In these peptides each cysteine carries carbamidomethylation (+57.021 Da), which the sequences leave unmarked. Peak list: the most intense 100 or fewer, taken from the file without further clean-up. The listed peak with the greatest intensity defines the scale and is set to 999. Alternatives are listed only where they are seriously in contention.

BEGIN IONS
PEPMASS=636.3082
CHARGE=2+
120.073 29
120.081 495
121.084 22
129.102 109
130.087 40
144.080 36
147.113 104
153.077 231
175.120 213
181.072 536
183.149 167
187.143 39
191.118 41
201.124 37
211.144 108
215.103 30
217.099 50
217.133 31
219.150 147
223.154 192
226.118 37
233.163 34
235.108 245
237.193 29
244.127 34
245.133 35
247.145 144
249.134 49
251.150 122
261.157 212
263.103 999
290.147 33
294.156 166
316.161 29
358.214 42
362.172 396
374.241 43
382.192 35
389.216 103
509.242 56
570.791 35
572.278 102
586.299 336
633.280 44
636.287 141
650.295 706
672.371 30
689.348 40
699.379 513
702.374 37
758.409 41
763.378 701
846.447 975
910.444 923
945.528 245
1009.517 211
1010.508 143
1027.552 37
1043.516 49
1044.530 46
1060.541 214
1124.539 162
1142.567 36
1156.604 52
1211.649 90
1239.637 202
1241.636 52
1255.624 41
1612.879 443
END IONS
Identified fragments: imm F at 120.081, imm F iso1 at 121.084, y1 at 175.120, int(DV) at 215.103, int(VF-CO) at 219.150, a2 at 235.108, int(VF) at 247.145, b2 at 263.103, y2 at 290.147, b3 at 362.172, y6^2+ at 382.192, y3 at 389.216, b4 at 509.242, y5-CH4SO at 586.299, y5 at 650.295, y6-CH4SO at 699.379, y6 at 763.378, y7-CH4SO at 846.447, y7 at 910.444, y8 at 1009.517, y9-CH4SO at 1060.541, y9 at 1124.539
Candidates:
1. FDVFINM[Oxidation]VDR (99%)
Matched intensity: 63% | Measured neutral mass: 1270.602 Da | Order not fixed by the main ion series: N6-M7

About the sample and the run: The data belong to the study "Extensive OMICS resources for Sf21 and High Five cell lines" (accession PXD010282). The study covers Spodoptera frugiperda and Trichoplusia ni. Sample details: strain: High Five; material: cells; extract: tryptic peptides, high pH reversed-phase prefractionated; method: MaxQuant Andromeda peak list, HCD FTMS. Protease: trypsin. The peak lists were processed by MaxQuant, which moves fragments of known charge to their 1+ m/z.